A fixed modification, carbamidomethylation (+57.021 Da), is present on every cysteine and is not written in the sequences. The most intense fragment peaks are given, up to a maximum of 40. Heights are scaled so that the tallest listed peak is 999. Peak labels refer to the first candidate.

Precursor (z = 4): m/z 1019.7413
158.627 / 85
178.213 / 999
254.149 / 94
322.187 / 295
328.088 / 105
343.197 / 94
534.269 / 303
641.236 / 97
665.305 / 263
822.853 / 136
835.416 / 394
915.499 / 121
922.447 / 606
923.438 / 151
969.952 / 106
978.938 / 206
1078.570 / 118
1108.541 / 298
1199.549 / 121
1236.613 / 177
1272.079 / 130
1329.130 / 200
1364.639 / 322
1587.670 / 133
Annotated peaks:
322.187: y2
534.269: y4
665.305: y5
822.853: b14++
835.416: y7
922.447: y8
1108.541: y10
1236.613: y11
1272.079: b23++
1587.670: b13
Top hit: YTPQHMHCGAAFWGPITPQGTGFLAIQSVSGIMPDFR
Match probability: 90%
Mods: only the fixed ones
Intensity explained: 49%
Bond coverage: 10 of 36
Protein match: Ribosome biogenesis protein BMS1 homolog (BMS1, Q14692)
Protein positions: 971-1007

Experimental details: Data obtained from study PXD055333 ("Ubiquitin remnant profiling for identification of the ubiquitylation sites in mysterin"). In terms of species, the sample is from Homo sapiens. Recorded for this sample: strain: HEK293T; material: cells; genotype: mysterin RING finger and RZ finger mutant (H4014N/H4509A) overexpression; extract: K-ε-GG ubiquitin remnant peptide enrichment. Proteins were subjected to digestion with trypsin. Measured on Orbitrap Fusion Lumos (HCD).